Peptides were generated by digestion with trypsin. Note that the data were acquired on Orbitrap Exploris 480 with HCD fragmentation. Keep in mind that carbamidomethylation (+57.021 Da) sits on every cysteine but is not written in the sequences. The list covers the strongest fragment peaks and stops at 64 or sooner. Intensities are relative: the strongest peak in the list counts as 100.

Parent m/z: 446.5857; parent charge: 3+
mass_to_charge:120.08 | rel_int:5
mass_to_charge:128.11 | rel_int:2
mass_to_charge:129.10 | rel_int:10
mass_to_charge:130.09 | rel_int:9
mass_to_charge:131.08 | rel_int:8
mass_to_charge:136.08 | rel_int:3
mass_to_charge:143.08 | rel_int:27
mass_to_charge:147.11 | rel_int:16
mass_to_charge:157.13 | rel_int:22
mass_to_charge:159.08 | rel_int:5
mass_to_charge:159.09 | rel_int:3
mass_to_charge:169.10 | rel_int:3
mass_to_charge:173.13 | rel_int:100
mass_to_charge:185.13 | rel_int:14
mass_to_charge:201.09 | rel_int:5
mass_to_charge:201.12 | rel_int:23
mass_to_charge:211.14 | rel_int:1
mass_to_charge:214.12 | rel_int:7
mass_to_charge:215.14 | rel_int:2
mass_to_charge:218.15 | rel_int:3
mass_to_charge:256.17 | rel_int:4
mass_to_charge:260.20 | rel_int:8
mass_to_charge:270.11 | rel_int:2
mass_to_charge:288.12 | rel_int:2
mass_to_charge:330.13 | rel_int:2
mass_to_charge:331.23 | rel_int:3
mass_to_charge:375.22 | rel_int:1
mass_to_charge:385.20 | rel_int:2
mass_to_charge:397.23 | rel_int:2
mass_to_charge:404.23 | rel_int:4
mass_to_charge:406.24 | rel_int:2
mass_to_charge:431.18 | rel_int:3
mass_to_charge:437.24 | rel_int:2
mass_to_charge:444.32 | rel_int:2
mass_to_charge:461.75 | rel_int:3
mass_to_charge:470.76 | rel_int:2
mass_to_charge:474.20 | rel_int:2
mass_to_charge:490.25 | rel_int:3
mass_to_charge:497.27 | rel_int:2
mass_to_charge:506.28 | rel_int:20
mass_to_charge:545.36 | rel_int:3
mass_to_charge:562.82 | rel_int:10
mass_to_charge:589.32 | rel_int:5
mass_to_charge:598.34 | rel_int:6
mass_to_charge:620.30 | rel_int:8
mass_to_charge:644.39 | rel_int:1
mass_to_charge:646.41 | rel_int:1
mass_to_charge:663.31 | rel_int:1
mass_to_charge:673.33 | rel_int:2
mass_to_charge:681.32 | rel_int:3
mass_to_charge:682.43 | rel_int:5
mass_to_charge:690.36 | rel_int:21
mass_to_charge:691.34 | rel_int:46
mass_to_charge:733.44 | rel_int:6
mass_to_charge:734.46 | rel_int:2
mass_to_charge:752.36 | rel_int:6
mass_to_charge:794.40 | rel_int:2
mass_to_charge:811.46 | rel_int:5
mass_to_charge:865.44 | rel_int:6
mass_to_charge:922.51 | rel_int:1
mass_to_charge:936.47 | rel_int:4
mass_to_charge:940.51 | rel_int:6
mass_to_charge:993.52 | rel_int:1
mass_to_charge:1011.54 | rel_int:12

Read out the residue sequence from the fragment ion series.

The precursor ion (m/z 446.5857, charge 3+) has a neutral mass of 1336.735 Da.

From the C-terminus, the y series, with water plus one proton (19.018) as its origin:
y1 147.11: +128.09 = K
y2 260.20: +113.09 = L/I
y3 331.23: +71.03 = A
y4 444.32: +113.09 = L/I
y5 545.36: +101.04 = T
y7 811.46: +266.10 = a mass that would fit E + H
y8 940.51: +129.05 = E
y9 1011.54: +71.03 = A
From the final y ion to the full peptide (MH+): 326.20 = residues left unassigned

b fragments, read from the N-terminus, starting with one proton (1.007):
b2 143.08: +142.07 = tentatively A + A
b3 214.12: +71.04 = A

Joining the ladders at b 214.12 and y 1011.54: 113.09 = L/I

Result: {142.07}ALAE{266.10}TLALK, incomplete where a mass is shown. Any L could be I.

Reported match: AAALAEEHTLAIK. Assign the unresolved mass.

AA weighs 142.074, for the gap of 142.07.
EH weighs 266.102, for the gap of 266.10.
Calculated mass 1336.735 Da; observed 1336.735 Da.

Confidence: 0.99
Marked peaks:
- y1-H2O, 129.10
- y1-NH3, 130.09
- b2, 143.08
- y1, 147.11
- b3, 214.12
- AAL internal, 256.17
- y2, 260.20
- AEE internal, 330.13
- y3, 331.23
- y7-H2O 2+, 397.23
- y7 2+, 406.24
- y4, 444.32
- y8-H2O 2+, 461.75
- y8 2+, 470.76
- y9-H2O 2+, 497.27
- y9 2+, 506.28
- y5, 545.36
- y10 2+, 562.82
- y11 2+, 598.34
- y7, 811.46
- y8, 940.51
- y9, 1011.54